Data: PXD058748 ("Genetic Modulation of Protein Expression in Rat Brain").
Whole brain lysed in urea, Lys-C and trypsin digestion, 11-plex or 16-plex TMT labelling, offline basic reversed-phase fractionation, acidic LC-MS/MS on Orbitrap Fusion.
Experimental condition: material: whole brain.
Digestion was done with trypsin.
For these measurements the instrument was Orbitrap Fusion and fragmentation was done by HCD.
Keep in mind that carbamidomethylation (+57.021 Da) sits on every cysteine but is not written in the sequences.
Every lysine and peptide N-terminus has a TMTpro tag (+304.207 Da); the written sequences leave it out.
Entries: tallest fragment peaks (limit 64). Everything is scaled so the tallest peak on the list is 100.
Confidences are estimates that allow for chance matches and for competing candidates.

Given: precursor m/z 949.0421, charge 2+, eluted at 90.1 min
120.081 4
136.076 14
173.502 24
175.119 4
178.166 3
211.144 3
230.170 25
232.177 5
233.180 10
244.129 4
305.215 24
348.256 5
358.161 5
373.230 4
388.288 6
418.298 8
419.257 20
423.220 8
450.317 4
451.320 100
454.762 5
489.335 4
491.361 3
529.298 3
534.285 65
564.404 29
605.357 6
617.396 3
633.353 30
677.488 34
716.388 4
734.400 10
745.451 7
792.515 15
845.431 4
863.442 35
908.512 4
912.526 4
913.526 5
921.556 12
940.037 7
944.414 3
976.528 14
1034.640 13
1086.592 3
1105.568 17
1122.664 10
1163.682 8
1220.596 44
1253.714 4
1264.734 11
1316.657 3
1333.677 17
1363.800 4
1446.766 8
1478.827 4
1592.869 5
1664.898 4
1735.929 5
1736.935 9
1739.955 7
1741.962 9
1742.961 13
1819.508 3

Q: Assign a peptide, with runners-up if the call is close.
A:
1) NDVTELEDLIK - firm

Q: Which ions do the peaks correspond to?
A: 305.215 [whole tag] | 358.161 [int LED] | 419.257 [b1] | 451.320 [y1] | 534.285 [b2] | 564.404 [y2] | 605.357 [a3] | 633.353 [b3] | 677.488 [y3] | 716.388 [b4-H2O] | 734.400 [b4] | 792.515 [y4] | 845.431 [b5-H2O] | 863.442 [b5] | 921.556 [y5] | 940.037 [p-H2O^2+] | 976.528 [b6] | 1034.640 [y6] | 1105.568 [b7] | 1163.682 [y7] | 1220.596 [b8] | 1264.734 [y8] | 1316.657 [b9-NH3] | 1333.677 [b9] | 1363.800 [y9] | 1446.766 [b10] | 1478.827 [y10]

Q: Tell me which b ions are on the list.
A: b1, b2, b3, b4, b5, b6, b7, b8, b9 and b10.